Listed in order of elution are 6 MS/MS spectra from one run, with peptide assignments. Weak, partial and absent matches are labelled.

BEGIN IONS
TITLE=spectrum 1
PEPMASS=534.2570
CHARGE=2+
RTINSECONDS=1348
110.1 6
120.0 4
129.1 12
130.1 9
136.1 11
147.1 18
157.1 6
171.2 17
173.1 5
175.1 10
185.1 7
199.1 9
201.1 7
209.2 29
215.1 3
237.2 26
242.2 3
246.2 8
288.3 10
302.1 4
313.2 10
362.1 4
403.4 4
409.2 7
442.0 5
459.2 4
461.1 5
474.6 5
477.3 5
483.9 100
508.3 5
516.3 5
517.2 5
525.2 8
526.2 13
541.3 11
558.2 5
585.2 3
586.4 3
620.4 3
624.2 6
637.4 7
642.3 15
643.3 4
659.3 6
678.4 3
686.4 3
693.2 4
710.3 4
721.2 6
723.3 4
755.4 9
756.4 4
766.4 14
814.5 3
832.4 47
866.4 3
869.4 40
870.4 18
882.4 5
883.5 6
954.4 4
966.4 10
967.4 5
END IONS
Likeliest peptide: TPCEEVYVK, probability 0.90
Marked peaks: y1-H2O at 129.1, immonium Y at 136.1, y1 at 147.1, a2 at 171.2, b2 at 199.1, y2 at 246.2, b3 at 302.1, y3 at 409.2, y8++ at 483.9, y4 at 508.3, y5 at 637.4, b6 at 659.3, y6 at 766.4, y7 at 869.4, y7 isotope at 870.4, y8 at 966.4, y8 isotope at 967.4

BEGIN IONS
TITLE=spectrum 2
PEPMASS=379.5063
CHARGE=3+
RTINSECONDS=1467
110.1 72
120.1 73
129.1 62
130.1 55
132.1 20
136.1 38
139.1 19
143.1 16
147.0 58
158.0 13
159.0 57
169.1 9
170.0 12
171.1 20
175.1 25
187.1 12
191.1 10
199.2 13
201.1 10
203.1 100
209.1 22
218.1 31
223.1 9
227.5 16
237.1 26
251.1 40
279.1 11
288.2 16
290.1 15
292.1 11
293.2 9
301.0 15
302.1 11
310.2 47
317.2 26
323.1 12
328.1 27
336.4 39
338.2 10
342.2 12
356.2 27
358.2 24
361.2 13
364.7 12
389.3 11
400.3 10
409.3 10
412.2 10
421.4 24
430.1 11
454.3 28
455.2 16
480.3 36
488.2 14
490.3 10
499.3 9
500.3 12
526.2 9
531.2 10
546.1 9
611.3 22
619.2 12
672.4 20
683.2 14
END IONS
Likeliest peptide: MM[Oxidation]WSMHVAK, probability 0.75; alternatively M[Oxidation]MWSMHVAK, probability 0.25
Positional isomers that this scan does not fully resolve.
Marked peaks, assuming the first: immonium H at 110.1, y1-H2O at 129.1, y1 at 147.0, immonium W at 159.0, y2 at 218.1, a2 at 251.1, b2 at 279.1, y3 at 317.2, b5++ at 342.2, y4 at 454.3, y6 at 672.4, b5 at 683.2

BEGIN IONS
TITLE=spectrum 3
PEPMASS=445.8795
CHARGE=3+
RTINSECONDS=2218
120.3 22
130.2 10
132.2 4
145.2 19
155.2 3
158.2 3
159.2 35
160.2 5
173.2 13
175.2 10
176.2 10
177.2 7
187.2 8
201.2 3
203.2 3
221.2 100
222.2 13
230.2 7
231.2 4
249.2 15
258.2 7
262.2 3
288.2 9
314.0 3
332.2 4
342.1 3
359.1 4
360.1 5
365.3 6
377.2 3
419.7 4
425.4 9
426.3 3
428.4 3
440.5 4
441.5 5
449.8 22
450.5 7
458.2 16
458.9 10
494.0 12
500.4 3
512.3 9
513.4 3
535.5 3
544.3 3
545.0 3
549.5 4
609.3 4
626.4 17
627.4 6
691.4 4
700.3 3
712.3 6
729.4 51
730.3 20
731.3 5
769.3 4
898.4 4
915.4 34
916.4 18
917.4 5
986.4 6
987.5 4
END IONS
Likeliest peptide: TFTAWCNSHLR, probability 0.90
Marked peaks: immonium W at 159.2, y1 at 175.2, a2 at 221.2, b2 at 249.2, y2 at 288.2, b3-H2O at 332.2, y6++ at 365.3, y3 at 425.4, y3 isotope at 426.3, y7++ at 458.2, y8++ at 494.0, y4 at 512.3, y4 isotope at 513.4, y9++ at 544.3, y5 at 626.4, y5 isotope at 627.4, y6-NH3 at 712.3, y6 at 729.4, y6 isotope at 730.3, y7-NH3 at 898.4, y7 at 915.4, y7 isotope at 916.4, y8 at 986.4, y8 isotope at 987.5

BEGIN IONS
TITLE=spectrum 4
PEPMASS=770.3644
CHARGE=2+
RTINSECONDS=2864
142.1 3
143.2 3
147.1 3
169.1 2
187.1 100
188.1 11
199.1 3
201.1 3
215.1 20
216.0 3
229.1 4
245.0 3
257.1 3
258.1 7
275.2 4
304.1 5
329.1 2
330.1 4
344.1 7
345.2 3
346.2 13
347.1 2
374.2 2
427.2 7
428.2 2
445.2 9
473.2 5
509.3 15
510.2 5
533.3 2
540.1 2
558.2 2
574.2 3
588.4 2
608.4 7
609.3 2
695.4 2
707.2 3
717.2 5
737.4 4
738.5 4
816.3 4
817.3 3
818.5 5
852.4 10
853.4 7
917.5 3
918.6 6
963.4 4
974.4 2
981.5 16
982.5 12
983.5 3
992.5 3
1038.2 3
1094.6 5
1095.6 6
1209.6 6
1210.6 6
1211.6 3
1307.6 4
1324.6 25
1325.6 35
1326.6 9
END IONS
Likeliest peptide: not identified

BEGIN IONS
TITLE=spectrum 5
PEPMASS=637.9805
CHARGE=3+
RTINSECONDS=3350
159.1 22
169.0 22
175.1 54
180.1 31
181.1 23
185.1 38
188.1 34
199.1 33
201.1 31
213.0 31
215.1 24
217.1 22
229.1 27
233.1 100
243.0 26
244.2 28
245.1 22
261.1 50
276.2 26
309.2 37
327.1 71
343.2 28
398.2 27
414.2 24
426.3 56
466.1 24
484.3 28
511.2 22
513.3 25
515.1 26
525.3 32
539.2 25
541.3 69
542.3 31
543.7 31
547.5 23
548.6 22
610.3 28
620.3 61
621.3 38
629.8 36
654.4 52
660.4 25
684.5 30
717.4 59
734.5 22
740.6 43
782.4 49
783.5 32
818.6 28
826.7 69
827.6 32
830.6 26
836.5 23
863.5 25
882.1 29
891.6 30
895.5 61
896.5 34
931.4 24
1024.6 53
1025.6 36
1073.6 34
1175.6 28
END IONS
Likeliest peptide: MEGDLNDLELQLGHATR, probability 0.99
Chemical formula: C79H130N24O29S
Precursor mass error: +2.1 ppm
Matched intensity: 41%
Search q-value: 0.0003
Marked peaks: y1 at 175.1, b4++ at 217.1, a2 at 233.1, b2-H2O or y4++ at 243.0, b2 at 261.1, y2 at 276.2, y4 at 484.3, y9++ at 513.3, y5 at 541.3, y5 isotope at 542.3, b11++ at 629.8, y6 at 654.4, b6 at 660.4, y13++ at 740.6, y7 at 782.4, y15++ at 826.7, y16-H2O++ at 882.1, y8 at 895.5, y8 isotope at 896.5, y9 at 1024.6, y9 isotope at 1025.6

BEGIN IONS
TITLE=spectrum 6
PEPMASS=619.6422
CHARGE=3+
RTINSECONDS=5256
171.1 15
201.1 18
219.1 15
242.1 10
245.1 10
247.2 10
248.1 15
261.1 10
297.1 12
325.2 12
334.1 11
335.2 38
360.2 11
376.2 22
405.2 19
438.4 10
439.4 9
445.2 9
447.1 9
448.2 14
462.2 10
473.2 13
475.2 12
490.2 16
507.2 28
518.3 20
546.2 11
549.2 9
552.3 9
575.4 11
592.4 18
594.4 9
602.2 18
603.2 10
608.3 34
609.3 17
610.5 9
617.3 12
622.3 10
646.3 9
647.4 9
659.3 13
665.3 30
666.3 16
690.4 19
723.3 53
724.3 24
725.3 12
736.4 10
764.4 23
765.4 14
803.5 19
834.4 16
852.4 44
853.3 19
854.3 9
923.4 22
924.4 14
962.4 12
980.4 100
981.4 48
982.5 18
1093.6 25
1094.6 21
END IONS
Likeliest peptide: AAFDIFVLGAEDGCISTK, probability 0.90
Marked peaks: y2 at 248.1, y3 at 335.2, b4 at 405.2, y4 at 448.2, y9++ at 462.2, b5 at 518.3, y6 at 608.3, y6 isotope at 609.3, b6 at 665.3, b6 isotope at 666.3, y7 at 723.3, y7 isotope at 724.3, a7 at 736.4, b7 at 764.4, b7 isotope at 765.4, y8-H2O at 834.4, y8 at 852.4, y8 isotope at 853.3, y9 at 923.4, y9 isotope at 924.4, y10 at 980.4, y10 isotope at 981.4, y11 at 1093.6, y11 isotope at 1094.6

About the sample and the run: This one is from Homo sapiens. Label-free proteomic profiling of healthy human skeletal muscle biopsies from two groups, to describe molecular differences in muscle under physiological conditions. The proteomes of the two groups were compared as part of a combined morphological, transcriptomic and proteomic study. The sample: material: skeletal muscle biopsy; clinical group: healthy (no neuromuscular disorder); extract: whole tissue protein lysate, tryptic digest. The proteins were cleaved with trypsin. Note that the data were acquired on Orbitrap Fusion Lumos with HCD fragmentation. Fragment masses are of low resolution, good to about 0.5 m/z.